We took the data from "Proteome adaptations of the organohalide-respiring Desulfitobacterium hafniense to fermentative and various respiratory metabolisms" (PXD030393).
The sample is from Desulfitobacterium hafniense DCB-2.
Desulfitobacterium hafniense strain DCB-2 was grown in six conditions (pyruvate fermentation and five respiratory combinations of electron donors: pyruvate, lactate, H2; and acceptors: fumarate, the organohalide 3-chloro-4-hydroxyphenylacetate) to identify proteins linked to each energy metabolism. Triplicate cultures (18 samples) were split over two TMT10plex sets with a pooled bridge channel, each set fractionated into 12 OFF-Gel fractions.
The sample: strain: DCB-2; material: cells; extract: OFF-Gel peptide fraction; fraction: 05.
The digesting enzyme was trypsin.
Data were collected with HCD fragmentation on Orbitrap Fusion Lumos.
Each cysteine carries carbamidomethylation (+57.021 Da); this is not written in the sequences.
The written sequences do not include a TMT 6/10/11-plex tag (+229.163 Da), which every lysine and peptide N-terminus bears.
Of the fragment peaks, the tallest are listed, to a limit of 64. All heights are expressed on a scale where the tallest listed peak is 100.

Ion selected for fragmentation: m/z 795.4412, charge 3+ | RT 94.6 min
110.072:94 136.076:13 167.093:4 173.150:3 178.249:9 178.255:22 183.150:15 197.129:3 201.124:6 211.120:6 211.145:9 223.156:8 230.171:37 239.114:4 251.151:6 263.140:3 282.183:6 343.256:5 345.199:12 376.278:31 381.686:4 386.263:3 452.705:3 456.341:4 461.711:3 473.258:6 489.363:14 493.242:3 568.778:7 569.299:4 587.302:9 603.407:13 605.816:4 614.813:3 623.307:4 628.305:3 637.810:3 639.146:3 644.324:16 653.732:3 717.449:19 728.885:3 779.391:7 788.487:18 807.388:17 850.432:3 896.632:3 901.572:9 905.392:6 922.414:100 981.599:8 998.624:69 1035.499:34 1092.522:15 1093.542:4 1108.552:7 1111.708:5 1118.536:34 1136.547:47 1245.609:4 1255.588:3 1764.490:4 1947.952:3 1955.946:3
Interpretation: DQNGYDITHLPLANNLK, firm
Molecular formula: C100[13C]8H172N26[15N]2O32 | Matched intensity: 82% | Bonds covered: 16 of 16 | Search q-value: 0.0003 | Source protein: Ig domain protein group 2 domain protein (Dhaf_4728, B8FYX1) | Protein positions: 571-587 | Order not fixed by the main ion series: none
Identified fragments: y1 at 376.278, y2 at 489.363, y3 at 603.407, y4 at 717.449, y5 at 788.487, y6 at 901.572, y7 at 998.624, y8 at 1111.708, b1 at 345.199, b2 at 473.258, b3 at 587.302, b4 at 644.324, b5 at 807.388, b6 at 922.414, b7 at 1035.499, b8 at 1136.547, y7-NH3 at 981.599, b6-NH3 at 905.392, b8-H2O at 1118.536, b9-H2O at 1255.588, b9-H2O++ at 628.305, a5 at 779.391, a8 at 1108.552, internal-LP-CO at 183.150, internal-TH-CO at 211.120, internal-LP at 211.145, internal-HL-CO at 223.156, internal-TH at 239.114, internal-HL at 251.151, internal-PLA at 282.183, Imm-H at 110.072, Imm-Y at 136.076, tag ion at 230.171